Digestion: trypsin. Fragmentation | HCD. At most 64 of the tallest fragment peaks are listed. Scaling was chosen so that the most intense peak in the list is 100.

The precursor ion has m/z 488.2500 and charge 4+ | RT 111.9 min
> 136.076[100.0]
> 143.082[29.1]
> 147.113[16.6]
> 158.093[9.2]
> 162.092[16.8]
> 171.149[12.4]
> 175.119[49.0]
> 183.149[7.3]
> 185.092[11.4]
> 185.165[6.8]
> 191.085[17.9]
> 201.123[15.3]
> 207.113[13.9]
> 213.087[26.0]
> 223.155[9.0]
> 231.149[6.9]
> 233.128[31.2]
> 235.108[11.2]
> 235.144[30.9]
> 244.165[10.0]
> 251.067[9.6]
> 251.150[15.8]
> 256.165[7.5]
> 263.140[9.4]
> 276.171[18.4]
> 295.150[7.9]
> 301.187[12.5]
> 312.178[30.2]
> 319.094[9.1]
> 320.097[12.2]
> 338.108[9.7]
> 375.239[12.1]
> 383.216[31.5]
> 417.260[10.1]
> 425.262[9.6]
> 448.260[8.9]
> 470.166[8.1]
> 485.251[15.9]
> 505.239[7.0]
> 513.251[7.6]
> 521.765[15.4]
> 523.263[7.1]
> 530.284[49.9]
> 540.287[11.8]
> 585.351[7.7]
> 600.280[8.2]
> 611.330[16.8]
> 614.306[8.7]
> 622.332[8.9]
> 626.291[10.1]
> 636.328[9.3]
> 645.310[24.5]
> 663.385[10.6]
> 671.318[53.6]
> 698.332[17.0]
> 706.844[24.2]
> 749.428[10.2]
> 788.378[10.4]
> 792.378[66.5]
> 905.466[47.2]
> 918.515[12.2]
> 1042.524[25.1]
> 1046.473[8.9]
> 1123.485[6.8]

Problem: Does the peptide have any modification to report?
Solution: None.

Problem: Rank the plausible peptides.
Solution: FKVYANGQHLFDFAHR - secure

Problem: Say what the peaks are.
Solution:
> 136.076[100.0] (imm. Y)
> 143.082[29.1] (unassigned)
> 147.113[16.6] (unassigned)
> 158.093[9.2] (y1-NH3)
> 162.092[16.8] (unassigned)
> 171.149[12.4] (unassigned)
> 175.119[49.0] (y1)
> 183.149[7.3] (unassigned)
> 185.092[11.4] (unassigned)
> 185.165[6.8] (unassigned)
> 191.085[17.9] (unassigned)
> 201.123[15.3] (unassigned)
> 207.113[13.9] (int(YA-CO))
> 213.087[26.0] (unassigned)
> 223.155[9.0] (int(HL-CO))
> 231.149[6.9] (unassigned)
> 233.128[31.2] (unassigned)
> 235.108[11.2] (int(YA))
> 235.144[30.9] (int(VY-CO))
> 244.165[10.0] (unassigned)
> 251.067[9.6] (unassigned)
> 251.150[15.8] (int(HL))
> 256.165[7.5] (unassigned)
> 263.140[9.4] (int(VY))
> 276.171[18.4] (b2)
> 295.150[7.9] (y2-NH3)
> 301.187[12.5] (unassigned)
> 312.178[30.2] (y2)
> 319.094[9.1] (unassigned)
> 320.097[12.2] (unassigned)
> 338.108[9.7] (unassigned)
> 375.239[12.1] (b3)
> 383.216[31.5] (y3)
> 417.260[10.1] (unassigned)
> 425.262[9.6] (unassigned)
> 448.260[8.9] (unassigned)
> 470.166[8.1] (unassigned)
> 485.251[15.9] (unassigned)
> 505.239[7.0] (unassigned)
> 513.251[7.6] (unassigned)
> 521.765[15.4] (y8²⁺)
> 523.263[7.1] (b9²⁺)
> 530.284[49.9] (y4)
> 540.287[11.8] (unassigned)
> 585.351[7.7] (unassigned)
> 600.280[8.2] (unassigned)
> 611.330[16.8] (unassigned)
> 614.306[8.7] (y10²⁺)
> 622.332[8.9] (unassigned)
> 626.291[10.1] (unassigned)
> 636.328[9.3] (unassigned)
> 645.310[24.5] (y5)
> 663.385[10.6] (unassigned)
> 671.318[53.6] (unassigned)
> 698.332[17.0] (y12-NH3²⁺)
> 706.844[24.2] (y12²⁺)
> 749.428[10.2] (unassigned)
> 788.378[10.4] (y13²⁺)
> 792.378[66.5] (y6)
> 905.466[47.2] (y7)
> 918.515[12.2] (unassigned)
> 1042.524[25.1] (y8)
> 1046.473[8.9] (unassigned)
> 1123.485[6.8] (unassigned)

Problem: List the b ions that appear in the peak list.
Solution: b2, b3 and b9.

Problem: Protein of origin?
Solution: Galectin-4 (LGALS4, P56470), residues 285 to 300.

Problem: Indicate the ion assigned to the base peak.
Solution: The m/z 136.076 peak is imm. Y, meaning the immonium ion of tyrosine.

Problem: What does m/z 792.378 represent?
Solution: Peak m/z 792.378 -> y6: the last 6 residues (FDFAHR), charge 1+.